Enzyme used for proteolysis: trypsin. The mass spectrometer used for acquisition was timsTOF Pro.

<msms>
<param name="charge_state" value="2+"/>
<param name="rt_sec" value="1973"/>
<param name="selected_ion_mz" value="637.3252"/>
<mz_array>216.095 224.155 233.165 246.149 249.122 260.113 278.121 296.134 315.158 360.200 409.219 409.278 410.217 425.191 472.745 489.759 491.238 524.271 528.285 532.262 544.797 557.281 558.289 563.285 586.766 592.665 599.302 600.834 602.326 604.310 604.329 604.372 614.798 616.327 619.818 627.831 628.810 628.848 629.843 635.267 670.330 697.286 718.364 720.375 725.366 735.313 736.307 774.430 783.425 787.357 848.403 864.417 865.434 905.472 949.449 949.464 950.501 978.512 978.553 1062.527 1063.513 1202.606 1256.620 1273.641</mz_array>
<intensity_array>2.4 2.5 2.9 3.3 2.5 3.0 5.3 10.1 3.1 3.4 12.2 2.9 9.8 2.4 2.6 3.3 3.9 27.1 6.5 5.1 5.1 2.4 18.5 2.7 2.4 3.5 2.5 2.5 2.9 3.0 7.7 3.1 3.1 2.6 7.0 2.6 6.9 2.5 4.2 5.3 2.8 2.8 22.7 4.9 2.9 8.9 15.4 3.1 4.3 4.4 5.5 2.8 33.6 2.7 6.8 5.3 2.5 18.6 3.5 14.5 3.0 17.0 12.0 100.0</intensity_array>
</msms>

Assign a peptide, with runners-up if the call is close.
ASHLFNLMNAR
Confidence: 0.99

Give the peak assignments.
b3-H2O: 278.121
b3: 296.134
y3: 360.200
b4: 409.219
y8^2+: 489.759
y4: 491.238
y9^2+: 558.289
y5: 604.329
precursor-NH3^2+: 628.810
b6: 670.330
y6: 718.364
b7: 783.425
y7-NH3: 848.403
y7: 865.434
y8: 978.512
y10: 1202.606
precursor: 1273.641

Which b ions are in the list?
b3, b4, b6 and b7.